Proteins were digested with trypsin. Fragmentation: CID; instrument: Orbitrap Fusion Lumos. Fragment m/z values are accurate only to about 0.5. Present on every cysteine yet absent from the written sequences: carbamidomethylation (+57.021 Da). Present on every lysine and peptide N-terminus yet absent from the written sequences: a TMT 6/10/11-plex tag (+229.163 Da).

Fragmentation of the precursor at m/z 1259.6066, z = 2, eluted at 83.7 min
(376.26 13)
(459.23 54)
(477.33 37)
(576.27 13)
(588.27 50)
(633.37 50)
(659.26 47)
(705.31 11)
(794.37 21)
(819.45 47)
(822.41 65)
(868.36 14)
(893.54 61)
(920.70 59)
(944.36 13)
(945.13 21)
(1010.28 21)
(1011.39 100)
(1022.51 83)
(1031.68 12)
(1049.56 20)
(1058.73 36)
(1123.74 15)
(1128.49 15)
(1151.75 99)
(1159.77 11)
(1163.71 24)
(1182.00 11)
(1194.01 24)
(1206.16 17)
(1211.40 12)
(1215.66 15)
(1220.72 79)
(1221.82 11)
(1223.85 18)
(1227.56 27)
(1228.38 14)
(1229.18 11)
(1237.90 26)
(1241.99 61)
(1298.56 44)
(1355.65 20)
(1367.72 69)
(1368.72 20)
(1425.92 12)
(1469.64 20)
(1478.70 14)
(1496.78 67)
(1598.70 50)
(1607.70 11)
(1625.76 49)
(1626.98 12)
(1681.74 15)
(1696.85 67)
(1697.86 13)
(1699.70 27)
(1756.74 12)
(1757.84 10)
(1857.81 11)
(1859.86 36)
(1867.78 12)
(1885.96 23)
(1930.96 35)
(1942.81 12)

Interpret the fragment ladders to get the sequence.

Taking the precursor at m/z 1259.6066 with its charge of 2+, we get a neutral mass of 2517.199 Da.

y ions, from the C-terminus, starting at water plus a proton (19.018):
y1 376.26: +357.24 = K(+229.16)
y2 477.33: +101.07 = T
y3 576.27: +98.94 = V
y4 633.37: +57.10 = G
y5 819.45: +186.08 = W
y6 920.70: +101.25 = T
y7 1049.56: +128.86 = E
y8 1163.71: +114.15 = N
y9 1220.72: +57.01 = G
y10 1367.72: +147.00 = F
y11 1496.78: +129.06 = E
y12 1625.76: +128.98 = E
y13 1696.85: +71.09 = A
y14 1859.86: +163.01 = Y
y15 1930.96: +71.10 = A
MH+ - last y ion: 587.25 = a gap (residues unknown)

Start at 1.007 (a proton) and follow the b series from the N-terminus:
b2 459.23: +458.22 = maybe D + N, or Q + T, after taking off the terminal +229.16; order not shown
b3 588.27: +129.04 = E
b4 659.26: +70.99 = A
b5 822.41: +163.15 = Y
b6 893.54: +71.13 = A
b7 1022.51: +128.97 = E
b9 1298.56: +276.05 = maybe E + F, or E + M(+15.99), or L/I + Y; order not shown
b10 1355.65: +57.09 = G
b11 1469.64: +113.99 = N
b12 1598.70: +129.06 = E
b13 1699.70: +101.00 = T
b14 1885.96: +186.26 = W
b15 1942.81: +56.85 = G
Subtracting water and the last b ion from MH+: 557.39 = a gap (residues unknown)

From these steps alone: {458.22}EAYAEEFGNETWGVTK.

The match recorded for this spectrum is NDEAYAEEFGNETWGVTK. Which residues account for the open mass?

Gap 458.22 -> (tmt)-ND (458.233)
The peptide's calculated mass is 2517.207 Da.

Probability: 99%
Ions assigned:
mz,ion
376.26,y1
459.23,b2
477.33,y2
576.27,y3
588.27,b3
633.37,y4
659.26,b4
794.37,a5
819.45,y5
822.41,b5
893.54,b6
920.70,y6
1022.51,b7
1049.56,y7
1163.71,y8
1220.72,y9
1221.82,y9 13C
1298.56,b9
1355.65,b10
1367.72,y10
1368.72,y10 13C
1469.64,b11
1478.70,y11-18
1496.78,y11
1598.70,b12
1607.70,y12-18
1625.76,y12
1681.74,b13-18
1696.85,y13
1697.86,y13 13C
1699.70,b13
1857.81,a14
1859.86,y14
1867.78,b14-18
1885.96,b14
1930.96,y15
1942.81,b15